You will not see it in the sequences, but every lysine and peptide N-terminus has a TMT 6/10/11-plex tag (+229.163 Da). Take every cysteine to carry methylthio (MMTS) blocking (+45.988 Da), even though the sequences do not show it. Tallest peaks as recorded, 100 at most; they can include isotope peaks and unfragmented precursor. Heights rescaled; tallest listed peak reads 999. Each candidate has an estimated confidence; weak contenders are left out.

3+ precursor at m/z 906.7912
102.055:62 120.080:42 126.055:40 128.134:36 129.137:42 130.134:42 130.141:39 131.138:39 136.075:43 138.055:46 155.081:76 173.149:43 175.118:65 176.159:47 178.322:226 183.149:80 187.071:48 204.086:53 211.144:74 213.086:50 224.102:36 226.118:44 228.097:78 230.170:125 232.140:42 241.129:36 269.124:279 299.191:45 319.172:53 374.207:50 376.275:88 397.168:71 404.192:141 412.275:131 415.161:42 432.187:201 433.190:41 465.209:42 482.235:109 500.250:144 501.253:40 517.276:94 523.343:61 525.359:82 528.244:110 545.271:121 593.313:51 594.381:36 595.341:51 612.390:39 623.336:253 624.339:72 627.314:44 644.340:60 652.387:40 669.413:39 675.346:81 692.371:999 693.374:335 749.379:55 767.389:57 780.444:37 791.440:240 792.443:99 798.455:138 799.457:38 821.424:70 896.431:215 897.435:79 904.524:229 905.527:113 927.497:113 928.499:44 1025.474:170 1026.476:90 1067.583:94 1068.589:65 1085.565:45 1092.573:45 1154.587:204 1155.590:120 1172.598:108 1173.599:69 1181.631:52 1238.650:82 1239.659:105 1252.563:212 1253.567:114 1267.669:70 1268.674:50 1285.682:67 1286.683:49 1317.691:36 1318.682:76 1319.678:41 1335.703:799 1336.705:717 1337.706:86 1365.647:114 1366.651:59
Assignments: 175.12 y(1) +R | 232.14 y(2) +G | 319.17 y(3) +S | 482.24 y(4) +Y | 692.37 y(6) +PI | 791.44 y(7) +V | 904.52 y(8) +L | 1067.58 y(9) +Y | 1181.63 y(10) +N | 1238.65 y(11) +G | 1335.70 y(12) +P | 397.17 b(1) +S[Phospho] | 623.34 b(3) +LL | 767.39 b(5) +SG | 896.43 b(6) +E | 1025.47 b(7) +E | 465.21 y(4)-NH3 | 675.35 y(6)-NH3 | 1317.69 y(12)-H2O | 1318.68 y(12)-NH3 | 412.28 b(2)-H3PO4 | 525.36 b(3)-H3PO4 | 612.39 b(4)-H3PO4 | 669.41 b(5)-H3PO4 | 749.38 b(5)-H2O | 798.46 b(6)-H3PO4 | 927.50 b(7)-H3PO4 | 1085.57 b(9)-H3PO4 | 1172.60 b(10)-H3PO4 | 1252.56 b(10)-H2O | 1285.68 b(11)-H3PO4 | 1365.65 b(11)-H2O | 595.34 a(3) | 155.08 PG internal | 183.15 LP-CO internal | 187.07 GE internal | 211.14 LP internal | 269.12 PGN internal | 374.21 PIY internal | 432.19 PGNY internal | 545.27 PGNYL internal | 644.34 PGNYLV internal | 102.06 immonium E | 136.08 immonium Y | 230.17 tag ion | 128.13 tag reporter | 129.14 tag reporter | 130.13 tag reporter | 130.14 tag reporter | 131.14 tag reporter | 433.19 PGNY internal isotope | 624.34 b(3) isotope | 693.37 y(6) isotope | 792.44 y(7) isotope | 799.46 b(6)-H3PO4 isotope | 897.44 b(6) isotope | 905.53 y(8) isotope | 928.50 b(7)-H3PO4 isotope | 1026.48 b(7) isotope | 1068.59 y(9) isotope | 1173.60 b(10)-H3PO4 isotope | 1239.66 y(11) isotope | 1253.57 b(10)-H2O isotope | 1286.68 b(11)-H3PO4 isotope | 1319.68 y(12)-NH3 isotope | 1336.71 y(12) isotope | 1337.71 y(12) 2nd isotope | 1366.65 b(11)-H2O isotope
Shortlist:
- S[Phospho]LLSGEETGSLPGNYLVPIYSGR: almost certain
Elemental formula: C115[13C]4H190N28[15N]O41P; Bonds covered: 16 of 22; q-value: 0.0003; Protein: Myomesin-1 (Myom1, Q62234); Protein positions: 133-155; Species: Mus musculus; Observed mass: 2717.352 Da

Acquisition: Organism of origin: Mus musculus. Cleaved with trypsin. Note that the instrument was Orbitrap Fusion Lumos.